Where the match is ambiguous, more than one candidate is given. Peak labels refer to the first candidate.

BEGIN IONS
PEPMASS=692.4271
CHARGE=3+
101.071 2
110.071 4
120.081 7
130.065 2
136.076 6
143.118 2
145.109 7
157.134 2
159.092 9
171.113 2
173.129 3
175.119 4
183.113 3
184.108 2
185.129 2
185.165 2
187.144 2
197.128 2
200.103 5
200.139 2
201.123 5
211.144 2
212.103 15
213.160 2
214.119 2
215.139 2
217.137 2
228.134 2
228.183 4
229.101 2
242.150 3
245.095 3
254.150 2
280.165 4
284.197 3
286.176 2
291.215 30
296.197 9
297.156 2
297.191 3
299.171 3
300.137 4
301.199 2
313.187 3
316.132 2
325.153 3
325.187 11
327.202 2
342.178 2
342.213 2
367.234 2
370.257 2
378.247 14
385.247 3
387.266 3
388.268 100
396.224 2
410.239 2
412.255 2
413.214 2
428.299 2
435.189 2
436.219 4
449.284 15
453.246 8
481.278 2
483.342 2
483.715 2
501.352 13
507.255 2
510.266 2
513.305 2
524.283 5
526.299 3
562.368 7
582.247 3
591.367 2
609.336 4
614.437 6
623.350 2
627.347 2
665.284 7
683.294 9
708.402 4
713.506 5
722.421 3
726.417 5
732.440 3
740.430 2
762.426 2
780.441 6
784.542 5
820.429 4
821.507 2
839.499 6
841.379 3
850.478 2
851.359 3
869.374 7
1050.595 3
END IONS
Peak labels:
m/z 291.22: y1
m/z 388.27: y2
m/z 501.35: y3
m/z 614.44: y4
m/z 713.51: y5
m/z 784.54: y6
m/z 201.12: b2
m/z 385.25: b4
m/z 513.31: b5
m/z 627.35: b7
m/z 726.42: b8
m/z 839.50: b9
m/z 1050.60: b11
m/z 370.26: y2-H2O
m/z 483.34: y3-H2O
m/z 183.11: b2-H2O
m/z 296.20: b3-H2O
m/z 367.23: b4-H2O
m/z 609.34: b7-H2O
m/z 708.40: b8-H2O
m/z 173.13: a2
m/z 143.12: internal AV-CO
m/z 157.13: internal IA-CO
m/z 171.11: internal AV
m/z 184.11: internal PN-CO
m/z 185.13: internal IA
m/z 185.17: internal VL-CO
m/z 187.14: internal TI-CO
m/z 197.13: internal TI-H2O
m/z 200.10: internal AQ
m/z 200.14: internal NI-CO
m/z 211.14: internal LP
m/z 212.10: internal PN
m/z 213.16: internal VL
m/z 214.12: internal GGV
m/z 215.14: internal TI
m/z 228.13: internal NI
m/z 242.15: internal IQ
m/z 284.20: internal AVL
m/z 286.18: internal TIA
m/z 299.17: internal QAV
m/z 313.19: internal IAQ
m/z 325.19: internal LPN
m/z 327.20: internal GGVL
m/z 342.18: internal QGGV
m/z 412.26: internal IQAV
m/z 453.25: internal PNIQ
m/z 524.28: internal PNIQA
m/z 623.35: internal PNIQAV
m/z 101.07: imm(Q)
m/z 145.11: intact tag
Peptide: VTIAQGGVLPNIQAVLLPK[iTRAQ4plex], 99%
Chemical formula: C93[13C]3H167N24[15N]O25 | Calculated monoisotopic mass: 2074.2636 Da | Share of listed intensity explained: 63% | Precursor neutral mass: 2074.259 Da | Residues the ladder does not order: V1-T2, I3-A4, P10-N11, I12-Q13

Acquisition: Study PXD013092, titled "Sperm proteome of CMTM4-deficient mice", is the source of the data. This one is from Mus musculus. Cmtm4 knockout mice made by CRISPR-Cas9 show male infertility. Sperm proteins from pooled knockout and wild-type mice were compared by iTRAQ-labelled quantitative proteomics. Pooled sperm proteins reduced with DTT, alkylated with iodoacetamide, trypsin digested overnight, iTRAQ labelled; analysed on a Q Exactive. The protease here was trypsin. Note that the instrument was Q Exactive.